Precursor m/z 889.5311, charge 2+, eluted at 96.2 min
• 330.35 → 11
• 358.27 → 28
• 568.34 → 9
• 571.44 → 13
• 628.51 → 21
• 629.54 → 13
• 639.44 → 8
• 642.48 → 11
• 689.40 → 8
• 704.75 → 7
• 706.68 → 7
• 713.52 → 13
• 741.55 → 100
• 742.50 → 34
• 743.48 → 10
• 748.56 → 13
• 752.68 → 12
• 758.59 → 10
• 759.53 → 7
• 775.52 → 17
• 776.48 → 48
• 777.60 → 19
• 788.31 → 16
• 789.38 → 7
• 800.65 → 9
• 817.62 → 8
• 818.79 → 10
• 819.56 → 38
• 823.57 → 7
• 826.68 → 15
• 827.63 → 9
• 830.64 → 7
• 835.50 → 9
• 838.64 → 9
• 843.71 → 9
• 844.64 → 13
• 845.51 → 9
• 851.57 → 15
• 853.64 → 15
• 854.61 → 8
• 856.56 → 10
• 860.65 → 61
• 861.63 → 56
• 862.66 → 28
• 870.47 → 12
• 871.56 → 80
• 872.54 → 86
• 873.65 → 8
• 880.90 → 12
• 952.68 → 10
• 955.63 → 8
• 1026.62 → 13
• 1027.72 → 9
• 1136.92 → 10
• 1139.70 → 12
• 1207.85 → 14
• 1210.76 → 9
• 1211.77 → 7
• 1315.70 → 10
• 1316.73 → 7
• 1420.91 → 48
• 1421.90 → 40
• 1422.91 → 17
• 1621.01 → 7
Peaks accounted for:
1420.91: y13
1421.90: y13 13C
358.27: b1
826.68: y7
1207.85: b10
1026.62: y9
571.44: y4
713.52: y6
752.68: b5
880.90: prec-H2O++
1139.70: y10
642.48: y5
330.35: a1
1136.92: b9
952.68: b7
1210.76: y11
568.34: b3
827.63: y7 13C
1027.72: y9 13C
955.63: y8
639.44: b4
1211.77: y11 13C
823.57: b6
Top candidate: [TMT6plex]-QPLAIAELAAPLWR - 0.99
Calculated mass: 1777.0453 Da
Precursor error: +1.3 ppm
Share of listed intensity explained: 27%
Bonds covered: 9 of 13
Order taken from the database: P2-L3, P11-R14

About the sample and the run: The sample was taken from Synechococcus elongatus PCC 7942 = FACHB-805. The study asks how the circadian clock controls glycogen metabolism in the cyanobacterium Synechococcus elongatus PCC 7942, focusing on rhythmic condensation of glycogen synthase GlgA. Cells collected at dawn and dusk were separated into insoluble pellet and soluble supernatant fractions, and their proteomes were compared by TMT-labelled quantitative proteomics. Sample details: strain: PCC 7942; time: dusk; extract: insoluble pellet fraction. The digesting enzyme was trypsin. Recorded with CID fragmentation (instrument: Orbitrap Fusion Lumos). Fragment masses are of low resolution, good to about 0.5 m/z.